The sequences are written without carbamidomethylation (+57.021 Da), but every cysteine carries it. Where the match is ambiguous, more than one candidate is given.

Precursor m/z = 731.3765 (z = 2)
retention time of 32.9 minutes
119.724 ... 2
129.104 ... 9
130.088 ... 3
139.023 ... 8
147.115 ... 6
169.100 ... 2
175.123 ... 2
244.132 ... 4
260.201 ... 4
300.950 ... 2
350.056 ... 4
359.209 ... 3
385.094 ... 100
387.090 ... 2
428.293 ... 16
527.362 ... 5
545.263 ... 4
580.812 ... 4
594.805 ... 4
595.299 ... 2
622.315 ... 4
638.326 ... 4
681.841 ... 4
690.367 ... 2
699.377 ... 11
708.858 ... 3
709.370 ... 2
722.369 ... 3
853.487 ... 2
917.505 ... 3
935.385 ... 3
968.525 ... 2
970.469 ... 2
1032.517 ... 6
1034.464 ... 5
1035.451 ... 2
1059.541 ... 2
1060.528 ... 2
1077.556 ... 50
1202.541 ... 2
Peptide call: VSDKDGAM[Oxidation]DVPAIK
Probability correct: 99%
Elemental formula: C61H104N16O23S
Monoisotopic mass: 1460.7181 Da
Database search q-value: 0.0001
Protein match: Phosphoglucosamine mutase (glmM, A0AAW9JVI3)
Neutral mass: 1460.738 Da
Fragment matches:
119.724 ... 2 "?"
129.104 ... 9 "y1-H2O"
130.088 ... 3 "y1-NH3"
139.023 ... 8 "?"
147.115 ... 6 "y1"
169.100 ... 2 "b2-H2O"
175.123 ... 2 "?"
244.132 ... 4 "?"
260.201 ... 4 "y2"
300.950 ... 2 "?"
350.056 ... 4 "?"
359.209 ... 3 "?"
385.094 ... 100 "?"
387.090 ... 2 "?"
428.293 ... 16 "y4"
527.362 ... 5 "y5"
545.263 ... 4 "b5"
580.812 ... 4 "y11(2+)"
594.805 ... 4 "?"
595.299 ... 2 "?"
622.315 ... 4 "?"
638.326 ... 4 "y12(2+)"
681.841 ... 4 "y13(2+)"
690.367 ... 2 "?"
699.377 ... 11 "precursor-CH4SO(2+)"
708.858 ... 3 "?"
709.370 ... 2 "?"
722.369 ... 3 "precursor-H2O(2+)"
853.487 ... 2 "y9-CH4SO"
917.505 ... 3 "?"
935.385 ... 3 "b9"
968.525 ... 2 "y10-CH4SO"
970.469 ... 2 "?"
1032.517 ... 6 "y10"
1034.464 ... 5 "b10"
1035.451 ... 2 "?"
1059.541 ... 2 "?"
1060.528 ... 2 "?"
1077.556 ... 50 "?"
1202.541 ... 2 "?"

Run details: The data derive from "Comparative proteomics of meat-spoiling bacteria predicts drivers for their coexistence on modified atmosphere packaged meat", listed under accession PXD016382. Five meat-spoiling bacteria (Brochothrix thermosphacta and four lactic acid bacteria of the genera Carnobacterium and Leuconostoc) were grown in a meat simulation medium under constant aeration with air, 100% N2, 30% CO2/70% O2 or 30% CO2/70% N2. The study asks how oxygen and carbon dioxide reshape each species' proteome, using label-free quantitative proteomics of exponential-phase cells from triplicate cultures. The sample: material: bacterial cells; medium: meat simulation medium; time: exponential growth phase. Proteolytic enzyme: trypsin. Peptides were fragmented with HCD and the spectra were recorded on Q Exactive HF-X.